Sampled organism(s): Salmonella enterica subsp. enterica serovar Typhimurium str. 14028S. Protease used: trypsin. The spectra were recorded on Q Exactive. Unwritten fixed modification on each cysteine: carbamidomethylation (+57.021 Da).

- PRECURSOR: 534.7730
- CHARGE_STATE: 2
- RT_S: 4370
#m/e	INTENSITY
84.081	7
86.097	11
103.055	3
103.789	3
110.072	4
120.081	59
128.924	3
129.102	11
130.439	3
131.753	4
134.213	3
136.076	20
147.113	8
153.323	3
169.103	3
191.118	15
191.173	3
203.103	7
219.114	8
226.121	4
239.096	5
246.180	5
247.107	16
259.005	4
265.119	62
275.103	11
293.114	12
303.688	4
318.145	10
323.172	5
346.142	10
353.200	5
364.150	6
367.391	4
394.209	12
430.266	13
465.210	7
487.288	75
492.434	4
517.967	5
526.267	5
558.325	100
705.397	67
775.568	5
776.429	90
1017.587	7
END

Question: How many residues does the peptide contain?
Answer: Number of residues: 10.

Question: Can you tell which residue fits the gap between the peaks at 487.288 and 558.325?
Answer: Gap 71.037: alanine (A), residue mass 71.037.

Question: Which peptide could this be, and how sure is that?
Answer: EYAFAGPSVK
Confidence in the match: 99%
Next best: none

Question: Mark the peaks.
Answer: 147.113: y1; 246.180: y2; 430.266: y4; 487.288: y5; 558.325: y6; 705.397: y7; 353.200: y7²⁺; 776.429: y8; 293.114: b2; 364.150: b3; 129.102: y1-H2O; 275.103: b2-H2O; 346.142: b3-H2O; 265.119: a2; 191.118: int(AF-CO); 219.114: int(AF); 84.081: imm. K-NH3; 120.081: imm. F; 136.076: imm. Y

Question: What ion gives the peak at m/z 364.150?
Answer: The signal at m/z 364.150 is annotated b3: the first 3 residues (EYA), charge 1+.